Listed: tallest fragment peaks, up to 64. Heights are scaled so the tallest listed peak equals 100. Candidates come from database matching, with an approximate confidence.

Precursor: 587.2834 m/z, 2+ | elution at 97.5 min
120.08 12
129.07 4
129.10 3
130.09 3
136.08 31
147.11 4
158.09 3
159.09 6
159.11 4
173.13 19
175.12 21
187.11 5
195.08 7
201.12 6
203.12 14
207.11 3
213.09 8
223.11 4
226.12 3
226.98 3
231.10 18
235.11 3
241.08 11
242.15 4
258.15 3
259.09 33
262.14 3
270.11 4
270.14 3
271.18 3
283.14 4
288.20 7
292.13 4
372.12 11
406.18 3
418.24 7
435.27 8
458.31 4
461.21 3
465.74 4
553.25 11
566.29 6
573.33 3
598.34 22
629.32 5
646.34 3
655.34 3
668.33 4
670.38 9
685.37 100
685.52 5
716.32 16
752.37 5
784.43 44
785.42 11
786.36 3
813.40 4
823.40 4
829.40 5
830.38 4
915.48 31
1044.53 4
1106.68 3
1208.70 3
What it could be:
1. EEMVSYFLR - 0.99
Molecular formula: C53H80N12O16S; Calculated mass: 1172.5536 Da; Intensity explained: 62%; Bond coverage: 7 of 8; Protein's organism: Homo sapiens
Peak annotations:
120.08	immonium F
136.08	immonium Y
158.09	y1-NH3
159.11	internal VS-CO
175.12	y1
187.11	internal VS
231.10	a2
241.08	b2-H2O
259.09	b2
271.18	y2-NH3
288.20	y2
372.12	b3-H2O
418.24	y3-NH3
435.27	y3
598.34	y4
668.33	y5-NH3
685.37	y5
784.43	y6
915.48	y7

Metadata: The sample material stems from Homo sapiens. Conditions of this sample: material: L-PRF conditioned medium; extract: conditioned medium, 3 kDa ultrafiltration. Protein digestion was performed with trypsin. Spectra from LTQ Orbitrap Elite, fragmentation method HCD.